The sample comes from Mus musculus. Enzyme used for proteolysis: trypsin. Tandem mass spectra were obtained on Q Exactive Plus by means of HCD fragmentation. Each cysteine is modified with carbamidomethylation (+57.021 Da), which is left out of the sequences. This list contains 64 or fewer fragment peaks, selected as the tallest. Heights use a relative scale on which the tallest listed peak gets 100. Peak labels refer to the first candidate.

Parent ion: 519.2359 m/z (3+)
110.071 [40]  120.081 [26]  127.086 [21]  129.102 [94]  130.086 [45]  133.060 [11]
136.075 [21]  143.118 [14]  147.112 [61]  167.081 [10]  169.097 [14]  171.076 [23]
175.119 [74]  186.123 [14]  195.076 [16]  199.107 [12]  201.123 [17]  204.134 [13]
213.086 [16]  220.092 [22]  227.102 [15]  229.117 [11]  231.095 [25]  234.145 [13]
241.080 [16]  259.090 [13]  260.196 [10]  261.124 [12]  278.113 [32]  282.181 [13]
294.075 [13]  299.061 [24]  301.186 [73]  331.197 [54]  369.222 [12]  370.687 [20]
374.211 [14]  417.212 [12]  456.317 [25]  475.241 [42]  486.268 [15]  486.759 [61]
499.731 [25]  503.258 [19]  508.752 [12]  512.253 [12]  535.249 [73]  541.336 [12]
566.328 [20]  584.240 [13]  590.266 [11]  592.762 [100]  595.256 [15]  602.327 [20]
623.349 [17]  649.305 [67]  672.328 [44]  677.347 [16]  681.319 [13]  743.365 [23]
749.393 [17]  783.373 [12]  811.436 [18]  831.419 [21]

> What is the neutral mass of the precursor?
Mass (neutral) 1554.686 Da, computed as (m/z − 1.00728) × 3.

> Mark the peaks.
175.119 y1 | 475.241 y3 | 590.266 y4 | 499.731 y7(2+) | 535.249 y8(2+) | 592.762 y9(2+) | 649.305 y10(2+) | 259.090 b2 | 241.080 b2-18 | 231.095 a2 | 110.071 imm H | 136.075 imm Y

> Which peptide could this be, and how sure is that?
  EEIDAHRDDYHR: almost certain, 99%

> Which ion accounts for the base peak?
That's y9(2+) at m/z 592.762, in other words the last 9 residues (DAHRDDYHR), charge 2+.

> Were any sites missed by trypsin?
After R7; 1 in total.

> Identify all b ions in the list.
b2.